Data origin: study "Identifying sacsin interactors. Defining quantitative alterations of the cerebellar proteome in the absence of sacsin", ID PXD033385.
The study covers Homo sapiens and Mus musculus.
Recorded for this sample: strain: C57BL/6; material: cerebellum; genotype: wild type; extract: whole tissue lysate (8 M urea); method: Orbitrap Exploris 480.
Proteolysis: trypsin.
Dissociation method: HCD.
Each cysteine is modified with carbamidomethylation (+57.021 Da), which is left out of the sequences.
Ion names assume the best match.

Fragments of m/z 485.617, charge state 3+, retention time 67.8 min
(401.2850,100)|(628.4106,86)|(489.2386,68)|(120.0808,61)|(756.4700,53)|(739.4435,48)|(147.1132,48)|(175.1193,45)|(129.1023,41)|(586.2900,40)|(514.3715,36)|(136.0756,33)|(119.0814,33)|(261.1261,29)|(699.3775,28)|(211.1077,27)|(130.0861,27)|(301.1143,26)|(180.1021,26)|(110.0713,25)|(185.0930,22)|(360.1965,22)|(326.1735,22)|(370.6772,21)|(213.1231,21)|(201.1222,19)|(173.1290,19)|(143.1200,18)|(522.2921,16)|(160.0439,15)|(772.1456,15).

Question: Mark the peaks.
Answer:
m/z 175.12: y1
m/z 401.29: y3
m/z 514.37: y4
m/z 628.41: y5
m/z 756.47: y6
m/z 261.13: b2
m/z 360.20: b3
m/z 489.24: b4
m/z 586.29: b5
m/z 699.38: b6
m/z 739.44: y6-NH3
m/z 522.29: b5-CH4SO
m/z 326.17: internal VEP

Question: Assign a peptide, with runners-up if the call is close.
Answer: LM[Oxidation]VEPLQNILIR
Certainty: 99%

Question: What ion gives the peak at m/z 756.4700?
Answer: The m/z 756.4700 peak is y6, meaning the last 6 residues (QNILIR), charge 1+.

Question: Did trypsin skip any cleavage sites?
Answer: None present.

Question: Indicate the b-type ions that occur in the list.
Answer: b2, b3, b4, b5 and b6.